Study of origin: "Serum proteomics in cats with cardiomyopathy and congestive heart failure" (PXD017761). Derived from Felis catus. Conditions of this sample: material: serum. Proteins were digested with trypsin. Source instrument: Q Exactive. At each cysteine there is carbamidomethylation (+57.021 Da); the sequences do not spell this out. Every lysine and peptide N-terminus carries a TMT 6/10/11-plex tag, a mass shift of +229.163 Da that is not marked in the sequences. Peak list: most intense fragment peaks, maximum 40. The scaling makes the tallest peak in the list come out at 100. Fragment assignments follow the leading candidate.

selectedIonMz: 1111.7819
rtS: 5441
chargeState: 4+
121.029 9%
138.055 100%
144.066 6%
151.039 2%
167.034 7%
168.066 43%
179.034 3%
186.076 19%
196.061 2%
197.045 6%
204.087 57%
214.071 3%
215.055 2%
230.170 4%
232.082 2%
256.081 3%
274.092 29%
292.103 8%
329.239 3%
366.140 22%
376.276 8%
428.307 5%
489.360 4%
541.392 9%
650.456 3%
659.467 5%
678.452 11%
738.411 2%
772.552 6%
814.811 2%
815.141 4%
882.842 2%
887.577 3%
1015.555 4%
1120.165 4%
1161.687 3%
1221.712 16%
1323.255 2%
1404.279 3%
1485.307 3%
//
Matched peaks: [(138.06, "ox HexNAc fragment"), (144.07, "ox HexNAc fragment"), (168.07, "ox HexNAc-2H2O"), (186.08, "ox HexNAc-H2O"), (204.09, "ox HexNAc"), (230.17, "whole tag"), (274.09, "ox NeuAc-H2O"), (292.10, "ox NeuAc"), (329.24, "b1"), (366.14, "ox HexHexNAc"), (376.28, "y1"), (428.31, "b2"), (489.36, "y2"), (541.39, "b3"), (650.46, "a4"), (659.47, "y4"), (678.45, "b4"), (772.55, "y5"), (814.81, "Y1^3+"), (815.14, "Y1^3+ M+1"), (887.58, "y6"), (1120.17, "Y0^2+"), (1221.71, "Y1^2+"), (1323.26, "Y2^2+"), (1404.28, "Y3^2+"), (1485.31, "Y4^2+")]
Best candidate: VVLHPN(+2204.77)YSNVDIGLIK - 90%
Mods: an N-glycan of composition HexNAc4Hex5NeuAc2 on N6 | Formula: C182[13C]8H309N29[15N]2O88 | Monoisotopic mass: 4443.0866 Da | Explained intensity: 88% | Stretches of unproven order: P5-V10, G13-L14